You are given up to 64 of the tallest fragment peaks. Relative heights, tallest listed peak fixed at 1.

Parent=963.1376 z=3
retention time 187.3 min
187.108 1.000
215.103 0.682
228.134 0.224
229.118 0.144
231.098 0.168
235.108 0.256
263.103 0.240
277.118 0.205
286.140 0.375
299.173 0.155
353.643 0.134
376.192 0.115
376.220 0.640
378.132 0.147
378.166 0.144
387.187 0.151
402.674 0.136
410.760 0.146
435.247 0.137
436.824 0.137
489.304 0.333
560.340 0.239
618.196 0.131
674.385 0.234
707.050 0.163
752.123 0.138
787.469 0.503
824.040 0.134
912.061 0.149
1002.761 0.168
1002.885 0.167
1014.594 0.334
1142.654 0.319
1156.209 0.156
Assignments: y3 +TQK at 376.22, y4 +L at 489.30, y5 +A at 560.34, y6 +N at 674.39, y7 +L at 787.47, y9 +NL at 1014.59, y10 +Q at 1142.65, b2 +DV at 215.10, b3 +A at 286.14, b4 +T at 387.19, a2 at 187.11, NL internal at 228.13, LD internal at 229.12, TE internal at 231.10, DF-CO internal at 235.11, DF internal at 263.10, FE internal at 277.12, LNA internal at 299.17, DFD internal at 378.13, ETF internal at 378.17
Assignment: DVATETFEYLDFDAQQNLLNALTQK, probability 90%
PTMs: none
Elemental formula: C128H195N31O45
Explained intensity: 76%
Bonds covered: 10 of 24
Protein match: Magnesium transporter MgtE (mgtE, Q8KBD4)
Order taken from the database: D1-V2, E5-Q15, N17-L18, T23-K25

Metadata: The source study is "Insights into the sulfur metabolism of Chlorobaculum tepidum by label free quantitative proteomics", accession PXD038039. Species: Chlorobaculum tepidum TLS. Sample conditions: material: whole cell lysate; time: 40 hours post incubation. Protease: trypsin. Fragmentation technique: HCD.